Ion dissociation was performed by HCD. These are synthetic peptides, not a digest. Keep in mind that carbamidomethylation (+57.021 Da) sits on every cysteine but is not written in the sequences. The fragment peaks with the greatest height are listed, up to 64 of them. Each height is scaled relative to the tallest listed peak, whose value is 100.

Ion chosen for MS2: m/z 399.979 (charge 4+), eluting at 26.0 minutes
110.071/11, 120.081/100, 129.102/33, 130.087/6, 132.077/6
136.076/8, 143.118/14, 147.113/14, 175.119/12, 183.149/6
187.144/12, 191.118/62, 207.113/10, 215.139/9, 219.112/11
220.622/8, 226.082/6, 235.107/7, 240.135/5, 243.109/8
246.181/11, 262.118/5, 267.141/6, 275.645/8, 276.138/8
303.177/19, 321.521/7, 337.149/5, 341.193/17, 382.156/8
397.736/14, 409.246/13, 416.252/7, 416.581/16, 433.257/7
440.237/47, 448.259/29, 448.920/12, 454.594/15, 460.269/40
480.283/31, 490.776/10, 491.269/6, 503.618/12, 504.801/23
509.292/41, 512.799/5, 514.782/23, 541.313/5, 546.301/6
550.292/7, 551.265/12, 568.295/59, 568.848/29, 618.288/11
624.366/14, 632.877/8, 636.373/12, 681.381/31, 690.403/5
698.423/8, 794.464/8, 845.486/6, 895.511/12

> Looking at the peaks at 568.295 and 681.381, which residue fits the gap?
For a gap of 113.086, the match is leucine or isoleucine (L/I), with residue mass 113.084.

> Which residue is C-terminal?
R, that is, arginine.

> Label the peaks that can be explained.
y1 +R: 175.119
y2 +Q: 303.177
y3 +H: 440.237
y3++: 220.622
y4 +Q: 568.295
y5 +I: 681.381
y5++: 341.193
y6 +L: 794.464
y6++: 397.736
y7 +T: 895.511
y7++: 448.259
y8++ +I: 504.801
y9++ +K: 568.848
y10++ +Q: 632.877
y11+++ +N: 460.269
y12+++ +F: 509.292
b2 +AF: 219.112
y4-NH3: 551.265
y4-NH3++: 276.138
y10-NH3++: 624.366
a2: 191.118
int. IT-CO: 187.144
int. IT: 215.139
int. NQ: 243.109
int. FN: 262.118
Imm-H: 110.071
Imm-F: 120.081

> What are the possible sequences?
- AFNQKITLIQHQR, 99%

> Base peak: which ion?
Ion Imm-F is the peak at m/z 120.081: the immonium ion of phenylalanine.